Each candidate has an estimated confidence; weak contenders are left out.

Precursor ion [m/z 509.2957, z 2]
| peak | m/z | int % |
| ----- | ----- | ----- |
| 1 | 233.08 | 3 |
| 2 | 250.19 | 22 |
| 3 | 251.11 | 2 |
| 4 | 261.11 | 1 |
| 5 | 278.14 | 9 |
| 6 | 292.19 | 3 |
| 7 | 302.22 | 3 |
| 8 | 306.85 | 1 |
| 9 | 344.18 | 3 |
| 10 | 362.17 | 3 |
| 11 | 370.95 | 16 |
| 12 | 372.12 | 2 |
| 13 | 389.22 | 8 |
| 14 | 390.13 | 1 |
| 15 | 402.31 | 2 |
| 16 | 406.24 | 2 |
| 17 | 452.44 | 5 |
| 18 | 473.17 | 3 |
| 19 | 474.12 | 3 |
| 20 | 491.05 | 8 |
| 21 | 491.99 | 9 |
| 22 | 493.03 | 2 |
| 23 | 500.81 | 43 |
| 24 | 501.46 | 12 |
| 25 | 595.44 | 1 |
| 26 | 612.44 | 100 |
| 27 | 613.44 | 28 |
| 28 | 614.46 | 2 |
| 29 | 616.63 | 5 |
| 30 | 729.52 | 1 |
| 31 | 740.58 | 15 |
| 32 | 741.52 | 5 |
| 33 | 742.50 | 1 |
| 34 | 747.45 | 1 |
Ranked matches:
  NYKPLINR: firm
PTMs: none
Elemental formula: C46H76N14O12
Calculated mass: 1016.5767 Da
Intensity explained: 66%
Cleavages seen: 5 of 7
Protein match: SWI/SNF chromatin-remodeling complex subunit SWI1 (SWI1, P09547)
Location: 663-670
Order taken from the database: P4-L5, N7-R8
Peak identities:
a_2 250.19
b_2-NH3 261.11
b_2 278.14
y_6 2+ 370.95
b_3-NH3 389.22
b_3-NH3 iso1 390.13
y_3 402.31
b_3 406.24
y_7 2+ 452.44
y_5 612.44
y_5 iso1 613.44
b_6 729.52
y_6 740.58
y_6 iso1 741.52

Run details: Source organism: Saccharomyces cerevisiae. Experimental condition: material: Snf2-GFP affinity purification; extract: GFP nanobody pull-down, in-gel trypsin digest. The proteins had been digested by trypsin. Run on Orbitrap Fusion. Low-resolution MS/MS; allow 0.5 m/z on fragment masses.